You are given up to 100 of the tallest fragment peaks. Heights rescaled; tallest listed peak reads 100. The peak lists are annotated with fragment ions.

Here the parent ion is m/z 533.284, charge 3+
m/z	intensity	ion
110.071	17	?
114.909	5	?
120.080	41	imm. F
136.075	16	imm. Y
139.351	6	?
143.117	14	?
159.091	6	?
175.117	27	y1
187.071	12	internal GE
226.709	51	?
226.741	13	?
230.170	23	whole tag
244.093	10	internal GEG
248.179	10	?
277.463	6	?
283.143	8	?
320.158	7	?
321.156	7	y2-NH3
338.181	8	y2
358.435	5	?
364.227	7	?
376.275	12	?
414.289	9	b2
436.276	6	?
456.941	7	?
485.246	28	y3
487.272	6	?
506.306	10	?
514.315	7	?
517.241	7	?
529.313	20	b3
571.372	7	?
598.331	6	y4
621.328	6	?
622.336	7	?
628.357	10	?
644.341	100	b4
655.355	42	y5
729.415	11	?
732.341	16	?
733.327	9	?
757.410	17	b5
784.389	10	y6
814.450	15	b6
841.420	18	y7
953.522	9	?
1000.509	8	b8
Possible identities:
1. (tmt)-ALDDLGEGIFYR: 0.99
Theoretical neutral mass: 1596.8351 Da; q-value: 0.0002

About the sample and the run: Species of origin: Arabidopsis thaliana. The study compares the proteome response to endoplasmic reticulum stress, induced by tunicamycin, in seedlings of two Arabidopsis ecotypes (Col and Ler) differing in stress sensitivity, with a bzip28 bzip60 double mutant in the Col background as a further control. Untreated and treated seedlings were analysed in three biological replicates using TMT isobaric labelling, so each run holds a mix of conditions. Recorded for this sample: material: whole seedlings. Protein digestion was performed with trypsin. Fragment spectra were generated by HCD and measured on Q Exactive.